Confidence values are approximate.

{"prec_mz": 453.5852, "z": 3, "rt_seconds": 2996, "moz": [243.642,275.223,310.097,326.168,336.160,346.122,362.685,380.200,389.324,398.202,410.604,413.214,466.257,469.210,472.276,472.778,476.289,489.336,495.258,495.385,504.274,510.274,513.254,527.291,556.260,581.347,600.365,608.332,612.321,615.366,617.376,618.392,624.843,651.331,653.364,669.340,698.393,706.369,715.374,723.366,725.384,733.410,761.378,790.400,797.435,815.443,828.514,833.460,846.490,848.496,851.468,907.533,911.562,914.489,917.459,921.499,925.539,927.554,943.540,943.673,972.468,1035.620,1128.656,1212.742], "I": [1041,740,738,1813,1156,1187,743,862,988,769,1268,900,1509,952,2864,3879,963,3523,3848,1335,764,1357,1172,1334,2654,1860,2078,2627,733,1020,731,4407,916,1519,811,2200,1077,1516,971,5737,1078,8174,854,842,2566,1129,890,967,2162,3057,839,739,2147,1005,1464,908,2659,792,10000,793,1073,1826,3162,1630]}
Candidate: ETGKPLDETLKK
Match probability: 99%
Other contenders: none close
Chemical formula: C59H103N15O21
Explained intensity: 53%
Cleavages seen: 7 of 11
Protein match: Annexin A1 (ANXA1, P04083)
Location: 87-98
Protein's organism: Homo sapiens
Neutral mass: 1357.734 Da
Peptide ends: one end was not made by the enzyme
Residues whose order the peaks leave open: G3-K4, T9-K12
Peak assignments:
489.336: y4
618.392: y5
733.410: y6
846.490: y7
943.540: y8
472.276: y8^2
1128.656: y10
615.366: y11^2
600.365: y5-18
925.539: y8-18
398.202: b4-18
495.258: b5-18
608.332: b6-18
723.366: b7-18
362.685: b7-17^2
326.168: internal-PLD
346.122: internal-DET
556.260: internal-PLDET
669.340: internal-PLDETL

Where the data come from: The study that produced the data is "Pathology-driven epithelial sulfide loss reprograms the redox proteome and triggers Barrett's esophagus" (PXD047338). The sample derives from Homo sapiens. Protease used: trypsin. The experiment used timsTOF Pro 2 as its mass spectrometer.